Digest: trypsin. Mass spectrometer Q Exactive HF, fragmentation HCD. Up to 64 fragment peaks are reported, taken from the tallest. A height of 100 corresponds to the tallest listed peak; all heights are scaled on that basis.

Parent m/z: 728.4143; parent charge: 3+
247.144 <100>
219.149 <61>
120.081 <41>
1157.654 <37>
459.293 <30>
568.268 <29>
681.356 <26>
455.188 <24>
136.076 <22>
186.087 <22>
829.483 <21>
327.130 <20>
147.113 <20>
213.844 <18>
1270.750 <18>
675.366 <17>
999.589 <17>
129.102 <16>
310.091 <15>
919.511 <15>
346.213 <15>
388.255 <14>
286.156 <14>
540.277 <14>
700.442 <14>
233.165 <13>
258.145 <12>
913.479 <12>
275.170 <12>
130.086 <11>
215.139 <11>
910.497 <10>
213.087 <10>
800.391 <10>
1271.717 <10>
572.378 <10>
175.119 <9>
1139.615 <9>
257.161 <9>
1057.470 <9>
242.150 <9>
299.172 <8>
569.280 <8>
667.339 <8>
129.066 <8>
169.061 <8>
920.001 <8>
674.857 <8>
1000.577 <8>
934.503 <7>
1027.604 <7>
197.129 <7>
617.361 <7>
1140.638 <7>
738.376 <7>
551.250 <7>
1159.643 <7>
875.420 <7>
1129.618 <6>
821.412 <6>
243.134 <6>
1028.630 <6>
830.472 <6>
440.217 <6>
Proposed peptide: VFVPGGDQIIGTGLEQIALQK (good, 90%)
Modifications: none
Chemical formula: C99H163N25O30
Explained intensity: 61%
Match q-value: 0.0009
Peak identities:
* 120.081 = immonium F
* 129.102 = y1-H2O
* 130.086 = y1-NH3
* 147.113 = y1
* 197.129 = internal-VP
* 215.139 = internal-LE-CO
* 219.149 = a2
* 242.150 = internal-QI
* 243.134 = internal-LE
* 247.144 = b2
* 257.161 = y2-H2O
* 258.145 = y2-NH3
* 275.170 = y2
* 327.130 = internal-PGGD
* 346.213 = b3
* 388.255 = y3
* 455.188 = internal-PGGDQ
* 459.293 = y4
* 572.378 = y5
* 700.442 = y6
* 800.391 = b8
* 829.483 = y7
* 910.497 = y18-H2O++
* 913.479 = b9
* 919.511 = y18++
* 999.589 = y9
* 1140.638 = y11-NH3
* 1157.654 = y11
* 1270.750 = y12